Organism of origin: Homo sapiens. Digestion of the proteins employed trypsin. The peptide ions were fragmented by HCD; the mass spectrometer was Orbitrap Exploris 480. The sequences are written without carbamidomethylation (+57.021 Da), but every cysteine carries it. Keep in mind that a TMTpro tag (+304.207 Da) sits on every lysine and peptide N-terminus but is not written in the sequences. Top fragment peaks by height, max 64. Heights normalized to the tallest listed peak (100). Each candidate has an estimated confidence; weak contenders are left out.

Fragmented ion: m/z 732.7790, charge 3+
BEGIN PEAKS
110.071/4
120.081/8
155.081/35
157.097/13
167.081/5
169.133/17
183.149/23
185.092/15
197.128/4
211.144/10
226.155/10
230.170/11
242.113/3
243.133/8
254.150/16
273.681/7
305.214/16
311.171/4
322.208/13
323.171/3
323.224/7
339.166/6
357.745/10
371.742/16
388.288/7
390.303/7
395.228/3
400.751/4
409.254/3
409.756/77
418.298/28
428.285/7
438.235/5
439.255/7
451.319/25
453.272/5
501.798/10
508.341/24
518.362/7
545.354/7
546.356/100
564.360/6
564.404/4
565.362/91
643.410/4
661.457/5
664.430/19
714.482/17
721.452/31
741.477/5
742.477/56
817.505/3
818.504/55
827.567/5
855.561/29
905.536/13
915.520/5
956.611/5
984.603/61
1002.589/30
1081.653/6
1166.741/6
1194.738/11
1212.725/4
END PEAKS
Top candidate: LQPVLQ[Deamidated]PLPSPGVGGK, very high, 99%
Precursor error: -1.1 ppm
Intensity explained: 86%
Bond coverage: 15 of 15
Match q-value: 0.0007
Measured neutral mass: 2195.315 Da
Annotated peaks: 155.08 = internal PG; 157.10 = internal GV; 167.08 = internal PS-H2O; 169.13 = internal PV-CO; 183.15 = internal PL-CO; 185.09 = internal PS; 197.13 = internal PV; 211.14 = internal PL; 242.11 = internal SPG; 243.13 = internal LQ[Deamidated]; 254.15 = internal PGV; 305.21 = intact tag; 311.17 = internal PGVG; 339.17 = internal PSPG; 390.30 = a(1); 395.23 = internal PLPS; 409.76 = y(6)(2+); 418.30 = b(1); 438.24 = internal PSPGV; 439.26 = internal PVLQ[Deamidated]; 451.32 = y(1); 453.27 = y(7)(2+); 501.80 = y(8)(2+); 508.34 = y(2); 518.36 = a(2); 546.36 = b(2); 565.36 = y(3); 643.41 = b(3); 664.43 = y(4); 714.48 = a(4); 721.45 = y(5); 742.48 = b(4); 818.50 = y(6); 827.57 = a(5); 855.56 = b(5); 905.54 = y(7); 956.61 = a(6); 984.60 = b(6); 1002.59 = y(8); 1081.65 = b(7); 1166.74 = a(8); 1194.74 = b(8); 1212.73 = y(10)